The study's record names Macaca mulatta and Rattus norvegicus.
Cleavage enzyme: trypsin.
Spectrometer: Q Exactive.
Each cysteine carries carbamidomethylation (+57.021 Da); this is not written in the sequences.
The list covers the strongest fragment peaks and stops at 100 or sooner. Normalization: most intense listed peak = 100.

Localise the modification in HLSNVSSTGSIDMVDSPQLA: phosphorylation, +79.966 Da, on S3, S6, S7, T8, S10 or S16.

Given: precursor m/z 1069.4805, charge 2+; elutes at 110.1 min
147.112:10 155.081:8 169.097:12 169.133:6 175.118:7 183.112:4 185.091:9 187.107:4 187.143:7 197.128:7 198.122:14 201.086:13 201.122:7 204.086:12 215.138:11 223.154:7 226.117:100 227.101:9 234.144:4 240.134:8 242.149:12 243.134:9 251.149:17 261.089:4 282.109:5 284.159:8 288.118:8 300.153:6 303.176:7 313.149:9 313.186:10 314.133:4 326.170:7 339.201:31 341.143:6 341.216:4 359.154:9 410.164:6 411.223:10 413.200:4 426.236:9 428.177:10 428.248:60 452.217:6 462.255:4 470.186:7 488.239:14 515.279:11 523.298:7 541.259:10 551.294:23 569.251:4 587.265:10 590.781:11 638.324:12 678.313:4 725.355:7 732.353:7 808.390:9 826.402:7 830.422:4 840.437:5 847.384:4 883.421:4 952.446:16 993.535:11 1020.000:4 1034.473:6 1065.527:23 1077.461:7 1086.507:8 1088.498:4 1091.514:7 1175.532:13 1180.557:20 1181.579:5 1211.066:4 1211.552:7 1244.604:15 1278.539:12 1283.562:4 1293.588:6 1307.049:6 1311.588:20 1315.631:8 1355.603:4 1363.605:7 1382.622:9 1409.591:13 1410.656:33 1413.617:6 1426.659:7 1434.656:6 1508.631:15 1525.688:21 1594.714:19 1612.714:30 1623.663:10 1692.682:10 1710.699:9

The modification is on S10: HLSNVSSTGS(ph)IDMVDSPQLA. The ions b8 at 826.402 and b9 at 883.421 fit S10 and not T8. S10, not S7, is consistent with b7 at 725.355, b8 at 826.402 and b9 at 883.421. A fit to b6 at 638.324, b7 at 725.355 and b8 at 826.402 is obtained with S10 and not with S6.

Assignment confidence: 99%
Interpreted peaks: 223.154 = a2, 251.149 = b2, 313.149 = internal SPQ, 313.186 = y3-H2O, 339.201 = internal PQL, 411.223 = y4-NH3, 426.236 = internal SPQL, 428.177 = internal DSPQ, 428.248 = y4, 452.217 = b4, 515.279 = y5, 523.298 = a5, 551.294 = b5, 590.781 = b12-H3PO4++, 638.324 = b6, 725.355 = b7, 808.390 = b8-H2O, 826.402 = b8, 883.421 = b9, 952.446 = b10-H3PO4, 1065.527 = b11-H3PO4, 1180.557 = b12-H3PO4, 1278.539 = b12, 1311.588 = b13-H3PO4, 1315.631 = y13-H3PO4, 1409.591 = b13, 1410.656 = b14-H3PO4, 1508.631 = b14, 1525.688 = b15-H3PO4, 1612.714 = b16-H3PO4, 1623.663 = b15, 1692.682 = b16-H2O, 1710.699 = b16